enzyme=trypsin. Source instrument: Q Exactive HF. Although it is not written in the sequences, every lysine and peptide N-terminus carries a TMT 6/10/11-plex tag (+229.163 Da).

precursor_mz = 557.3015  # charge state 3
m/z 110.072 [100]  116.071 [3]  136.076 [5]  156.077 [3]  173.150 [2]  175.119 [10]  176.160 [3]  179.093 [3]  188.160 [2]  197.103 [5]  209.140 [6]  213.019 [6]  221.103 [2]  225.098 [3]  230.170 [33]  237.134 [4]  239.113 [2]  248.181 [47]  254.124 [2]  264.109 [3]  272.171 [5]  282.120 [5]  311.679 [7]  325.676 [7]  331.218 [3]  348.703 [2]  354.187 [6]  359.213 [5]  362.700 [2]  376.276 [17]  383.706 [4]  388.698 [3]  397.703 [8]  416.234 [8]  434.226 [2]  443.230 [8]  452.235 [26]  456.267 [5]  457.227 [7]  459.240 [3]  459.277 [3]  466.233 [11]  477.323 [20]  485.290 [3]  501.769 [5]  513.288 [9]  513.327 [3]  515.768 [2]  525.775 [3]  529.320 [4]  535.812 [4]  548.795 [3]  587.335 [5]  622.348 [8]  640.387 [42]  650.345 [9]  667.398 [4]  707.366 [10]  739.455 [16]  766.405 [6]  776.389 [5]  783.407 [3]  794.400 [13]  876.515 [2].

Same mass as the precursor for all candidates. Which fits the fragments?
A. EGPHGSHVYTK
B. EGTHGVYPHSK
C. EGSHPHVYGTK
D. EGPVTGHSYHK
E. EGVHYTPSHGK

A
Matched b and y ions: 16 for A, 3 for B, 4 for C, 5 for D and 3 for E.

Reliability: near certain, 99%
Fragment matches: 376.276 y1, 477.323 y2, 640.387 y3, 739.455 y4, 876.515 y5, 359.213 b1, 416.234 b2, 513.288 b3, 650.345 b4, 325.676 b4++, 707.366 b5, 354.187 b5++, 794.400 b6, 397.703 b6++, 466.233 b7++, 515.768 b8++, 776.389 b6-H2O, 388.698 b6-H2O++, 457.227 b7-H2O++, 331.218 a1, 485.290 a3, 622.348 a4, 766.405 a6, 197.103 int. SH-CO, 209.140 int. HV-CO, 225.098 int. SH, 237.134 int. HV, 264.109 int. HGS-H2O, 282.120 int. HGS, 110.072 Imm-H, 136.076 Imm-Y, 230.170 intact tag